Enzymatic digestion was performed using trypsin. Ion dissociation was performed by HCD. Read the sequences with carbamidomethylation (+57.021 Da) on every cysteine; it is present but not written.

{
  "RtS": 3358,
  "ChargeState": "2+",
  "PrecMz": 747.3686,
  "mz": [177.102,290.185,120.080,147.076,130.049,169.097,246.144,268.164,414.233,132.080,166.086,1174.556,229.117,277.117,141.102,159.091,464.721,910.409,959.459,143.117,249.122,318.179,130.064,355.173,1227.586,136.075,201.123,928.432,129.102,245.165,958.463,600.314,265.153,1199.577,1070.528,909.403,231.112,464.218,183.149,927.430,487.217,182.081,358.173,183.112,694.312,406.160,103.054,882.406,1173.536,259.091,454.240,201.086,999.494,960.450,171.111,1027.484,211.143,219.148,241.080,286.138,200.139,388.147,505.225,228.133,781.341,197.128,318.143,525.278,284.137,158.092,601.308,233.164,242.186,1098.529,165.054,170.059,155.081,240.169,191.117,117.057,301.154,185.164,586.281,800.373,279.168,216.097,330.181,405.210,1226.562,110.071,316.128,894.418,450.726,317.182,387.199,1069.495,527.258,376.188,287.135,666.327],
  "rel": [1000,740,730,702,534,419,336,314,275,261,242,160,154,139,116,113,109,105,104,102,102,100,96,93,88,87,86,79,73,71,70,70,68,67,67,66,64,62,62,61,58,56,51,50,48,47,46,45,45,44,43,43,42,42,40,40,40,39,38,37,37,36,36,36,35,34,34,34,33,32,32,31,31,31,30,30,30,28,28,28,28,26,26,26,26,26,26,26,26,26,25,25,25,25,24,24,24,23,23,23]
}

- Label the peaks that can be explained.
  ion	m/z
y1 +Q	147.076
y2 +V	246.144
y3 +A	317.182
y4 +P	414.233
y5 +W	600.314
b2 +EF	277.117
b3 +V	376.188
b4 +E	505.225
b6 +EF	781.341
b7 +I	894.418
y1-17	130.049
y2-18	228.133
y2-17	229.117
b3-18	358.173
b4-18	487.217
a2	249.122
int. PAV	268.164
int. WPA	355.173
int. EEF-18	388.147
int. EEF	406.160
int. WPAV	454.240
imm F	120.080
imm W	159.091

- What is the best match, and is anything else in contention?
  #1 EFVEEFIWPAVQ: high, 90%
#2 FEVEEFIWPAVQ: very low, 10%
The order of two neighbouring residues is in doubt.

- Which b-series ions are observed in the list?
  b2, b3, b4, b6 and b7.

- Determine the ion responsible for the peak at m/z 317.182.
  m/z 317.182 = y3; the last 3 residues (AVQ), charge 1+.